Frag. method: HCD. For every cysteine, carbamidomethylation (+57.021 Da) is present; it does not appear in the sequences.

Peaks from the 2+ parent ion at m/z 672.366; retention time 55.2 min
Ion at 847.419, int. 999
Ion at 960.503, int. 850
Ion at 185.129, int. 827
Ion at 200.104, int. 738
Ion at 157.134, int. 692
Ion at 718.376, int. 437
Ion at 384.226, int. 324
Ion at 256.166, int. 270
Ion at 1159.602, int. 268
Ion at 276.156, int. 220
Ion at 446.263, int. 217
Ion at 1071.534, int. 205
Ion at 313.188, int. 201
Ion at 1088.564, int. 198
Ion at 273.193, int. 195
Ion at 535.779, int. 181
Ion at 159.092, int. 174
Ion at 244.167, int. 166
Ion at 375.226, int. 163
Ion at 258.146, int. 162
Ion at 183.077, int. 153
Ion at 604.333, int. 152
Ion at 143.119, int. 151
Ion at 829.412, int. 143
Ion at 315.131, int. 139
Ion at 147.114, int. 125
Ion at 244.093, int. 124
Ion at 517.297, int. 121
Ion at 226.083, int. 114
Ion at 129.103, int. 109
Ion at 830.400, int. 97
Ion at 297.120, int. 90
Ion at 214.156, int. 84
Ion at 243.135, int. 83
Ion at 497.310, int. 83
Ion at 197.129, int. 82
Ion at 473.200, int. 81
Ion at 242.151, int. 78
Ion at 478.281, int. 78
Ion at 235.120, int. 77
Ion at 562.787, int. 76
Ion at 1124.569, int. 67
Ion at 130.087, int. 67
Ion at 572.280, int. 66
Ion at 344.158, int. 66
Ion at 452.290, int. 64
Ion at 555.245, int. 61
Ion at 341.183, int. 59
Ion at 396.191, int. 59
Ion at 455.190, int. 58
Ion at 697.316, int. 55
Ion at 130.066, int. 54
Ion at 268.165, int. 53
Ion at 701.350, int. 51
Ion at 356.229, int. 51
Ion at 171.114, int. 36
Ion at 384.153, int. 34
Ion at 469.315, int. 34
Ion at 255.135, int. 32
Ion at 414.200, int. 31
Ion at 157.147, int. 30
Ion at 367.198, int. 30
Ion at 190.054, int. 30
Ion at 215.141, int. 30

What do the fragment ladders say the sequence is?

Taking the precursor at m/z 672.366 with its charge of 2+, we get a neutral mass of 1342.717 Da.

y ladder, starting at 19.018 for water plus a proton, read from the C-terminus:
y1 147.114: +128.096 = K
y2 276.156: +129.042 = possibly E
y3 375.226: +99.070 = V
y4 446.263: +71.037 = A
y5 517.297: +71.034 = A
y6 604.333: +87.036 = S
y7 718.376: +114.043 = N
y8 847.419: +129.043 = E
y9 960.503: +113.084 = L/I
y10 1088.564: +128.061 = Q
y11 1159.602: +71.038 = A
MH+ exceeds the last y ion by 184.12, corresponding to a gap that fits A + L/I (order open)

Take a proton (1.007) as the start and read the b series from the N-terminus:
b2 185.129: +184.122 = a gap that fits A + L/I (order open)
b3 256.166: +71.037 = A
b4 384.226: +128.060 = Q
b5 497.310: +113.084 = L/I

Putting the steps together: [184.122]AQLENSAAV[129.042]K. This is not a full sequence. Each L may be isoleucine.

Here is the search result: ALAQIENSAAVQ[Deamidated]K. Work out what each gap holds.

184.122 = AL (calculated 184.121)
129.042 = Q[Deamidated] (calculated 129.043)
Its calculated mass is 1342.709 Da, and the precursor gives 1342.717.

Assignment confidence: 0.99
Annotation:
| m/z | ion |
|---|---|
| 129.103 | y1-18 |
| 130.087 | y1-17 |
| 143.119 | internal AV-28 |
| 147.114 | y1 |
| 157.134 | a2 |
| 171.114 | internal AV |
| 185.129 | b2 |
| 200.104 | internal AQ |
| 214.156 | internal QI-28 |
| 215.141 | internal IE-28 |
| 226.083 | internal EN-18 |
| 242.151 | internal QI |
| 243.135 | internal IE |
| 244.093 | internal EN |
| 256.166 | b3 |
| 258.146 | y2-18 |
| 276.156 | y2 |
| 313.188 | internal LAQ |
| 344.158 | internal NSAA |
| 356.229 | a4 |
| 367.198 | b4-17 |
| 375.226 | y3 |
| 384.226 | b4 |
| 446.263 | y4 |
| 469.315 | a5 |
| 497.310 | b5 |
| 517.297 | y5 |
| 535.779 | y10-18^2 |
| 604.333 | y6 |
| 701.350 | y7-17 |
| 718.376 | y7 |
| 829.412 | y8-18 |
| 847.419 | y8 |
| 960.503 | y9 |
| 1071.534 | y10-17 |
| 1088.564 | y10 |
| 1159.602 | y11 |